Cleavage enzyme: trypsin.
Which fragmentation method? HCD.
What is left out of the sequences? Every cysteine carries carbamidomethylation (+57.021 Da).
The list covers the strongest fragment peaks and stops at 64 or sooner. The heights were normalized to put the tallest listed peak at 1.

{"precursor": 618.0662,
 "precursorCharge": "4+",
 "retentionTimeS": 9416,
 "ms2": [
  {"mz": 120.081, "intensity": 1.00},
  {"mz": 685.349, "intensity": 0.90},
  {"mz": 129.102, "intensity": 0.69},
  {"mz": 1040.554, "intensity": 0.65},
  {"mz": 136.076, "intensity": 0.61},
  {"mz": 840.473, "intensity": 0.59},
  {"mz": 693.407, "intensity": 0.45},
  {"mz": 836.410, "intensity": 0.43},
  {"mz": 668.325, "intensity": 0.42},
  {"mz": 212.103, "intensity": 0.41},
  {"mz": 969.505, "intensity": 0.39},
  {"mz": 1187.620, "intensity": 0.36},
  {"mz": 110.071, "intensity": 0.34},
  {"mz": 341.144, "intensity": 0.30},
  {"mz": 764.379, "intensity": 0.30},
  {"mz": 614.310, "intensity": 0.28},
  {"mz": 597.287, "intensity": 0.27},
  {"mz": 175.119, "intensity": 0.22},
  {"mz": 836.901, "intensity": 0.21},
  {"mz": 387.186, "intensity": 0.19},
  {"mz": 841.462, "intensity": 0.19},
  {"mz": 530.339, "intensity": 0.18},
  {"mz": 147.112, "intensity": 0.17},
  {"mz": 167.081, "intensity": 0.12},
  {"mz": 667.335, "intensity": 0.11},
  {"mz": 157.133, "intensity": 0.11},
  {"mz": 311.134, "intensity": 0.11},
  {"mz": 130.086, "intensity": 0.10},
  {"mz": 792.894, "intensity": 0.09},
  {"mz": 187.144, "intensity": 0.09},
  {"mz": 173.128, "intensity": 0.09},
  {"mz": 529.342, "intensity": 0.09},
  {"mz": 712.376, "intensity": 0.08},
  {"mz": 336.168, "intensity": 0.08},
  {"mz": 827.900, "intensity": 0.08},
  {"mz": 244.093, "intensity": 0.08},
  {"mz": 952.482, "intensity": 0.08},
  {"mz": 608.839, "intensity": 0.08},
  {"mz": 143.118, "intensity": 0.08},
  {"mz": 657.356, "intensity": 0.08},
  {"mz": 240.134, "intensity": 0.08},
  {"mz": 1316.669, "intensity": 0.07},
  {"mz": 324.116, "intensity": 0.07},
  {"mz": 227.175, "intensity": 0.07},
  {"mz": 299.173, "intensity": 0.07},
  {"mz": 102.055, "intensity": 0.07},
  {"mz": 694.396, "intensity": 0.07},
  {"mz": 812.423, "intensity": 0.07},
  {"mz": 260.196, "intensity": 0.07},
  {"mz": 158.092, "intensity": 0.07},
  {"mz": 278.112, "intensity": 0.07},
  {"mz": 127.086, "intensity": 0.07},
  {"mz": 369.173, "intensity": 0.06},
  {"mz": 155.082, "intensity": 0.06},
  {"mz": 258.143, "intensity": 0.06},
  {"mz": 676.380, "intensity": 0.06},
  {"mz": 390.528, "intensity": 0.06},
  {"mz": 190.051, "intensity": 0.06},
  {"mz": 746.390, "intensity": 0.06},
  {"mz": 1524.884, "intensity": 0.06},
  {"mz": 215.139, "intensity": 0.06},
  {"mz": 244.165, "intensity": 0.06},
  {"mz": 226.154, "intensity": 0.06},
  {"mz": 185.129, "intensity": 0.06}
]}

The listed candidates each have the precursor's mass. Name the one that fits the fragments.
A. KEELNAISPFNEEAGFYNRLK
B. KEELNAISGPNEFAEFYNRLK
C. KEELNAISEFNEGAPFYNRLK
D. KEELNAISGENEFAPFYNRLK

Which one? B, KEELNAISGPNEFAEFYNRLK. For the b and y ions, the match counts are 11 for A, 16 for B, 11 for C and 12 for D.

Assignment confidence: confident, 99%
Peaks accounted for: F immonium = 120.08; b6 = 685.35; y1-H2O = 129.10; y8 = 1040.55; Y immonium = 136.08; y6 = 840.47; y5 = 693.41; y14²⁺ = 836.41; b6-NH3 = 668.33; int(PN) = 212.10; y7 = 969.51; y9 = 1187.62; int(PNE) = 341.14; y12²⁺ = 764.38; b5 = 614.31; b5-NH3 = 597.29; b3 = 387.19; y4 = 530.34; y1 = 147.11; b6-H2O = 667.34; int(AI-CO) = 157.13; y1-NH3 = 130.09; y13²⁺ = 792.89; y14-NH3²⁺ = 827.90; int(NE) = 244.09; y7-NH3 = 952.48; a6 = 657.36; b2-H2O = 240.13; y10 = 1316.67; int(LNA) = 299.17; E immonium = 102.06; y2 = 260.20; int(YN) = 278.11; int(GP-CO) = 127.09; b3-H2O = 369.17; int(GP) = 155.08; b2 = 258.14; y5-NH3 = 676.38; int(AI) = 185.13